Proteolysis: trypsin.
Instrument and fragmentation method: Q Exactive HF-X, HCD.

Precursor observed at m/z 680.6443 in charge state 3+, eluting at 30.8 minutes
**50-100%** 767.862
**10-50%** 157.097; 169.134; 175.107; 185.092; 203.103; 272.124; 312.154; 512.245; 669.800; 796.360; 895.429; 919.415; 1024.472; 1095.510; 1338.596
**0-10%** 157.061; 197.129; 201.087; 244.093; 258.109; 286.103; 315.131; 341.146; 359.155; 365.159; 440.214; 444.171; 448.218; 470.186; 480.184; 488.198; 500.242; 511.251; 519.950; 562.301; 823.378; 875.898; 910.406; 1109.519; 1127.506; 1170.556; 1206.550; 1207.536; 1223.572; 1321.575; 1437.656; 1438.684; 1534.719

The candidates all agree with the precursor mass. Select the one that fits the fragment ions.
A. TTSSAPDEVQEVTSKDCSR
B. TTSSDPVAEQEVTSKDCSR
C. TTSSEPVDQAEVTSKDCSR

Best fit: C
The b and y ion matches total 9 for A, 9 for B and 16 for C.

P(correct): 99%
Peak identities:
y14^2+ 767.862
a2 175.107
y7 796.360
b2 203.103
y17^2+ 919.415
y12^2+ 669.800
y9 1024.472
b2-H2O 185.092
y10 1095.510
y8 895.429
PVD internal 312.154
PV-CO internal 169.134
b3-H2O 272.124
y12 1338.596
y3 365.159
y15-H2O^2+ 823.378
PVDQ internal 440.214
y11 1223.572
y16^2+ 875.898
PV internal 197.129
AE internal 201.087
y4 480.184
b5-H2O 488.198
b4-H2O 359.155
PVDQA internal 511.251
DQ internal 244.093
DQAE internal 444.171
DQA internal 315.131
y14 1534.719
y17-H2O^2+ 910.406
y11-NH3 1206.550
y8^2+ 448.218
y13 1437.656
y12-NH3 1321.575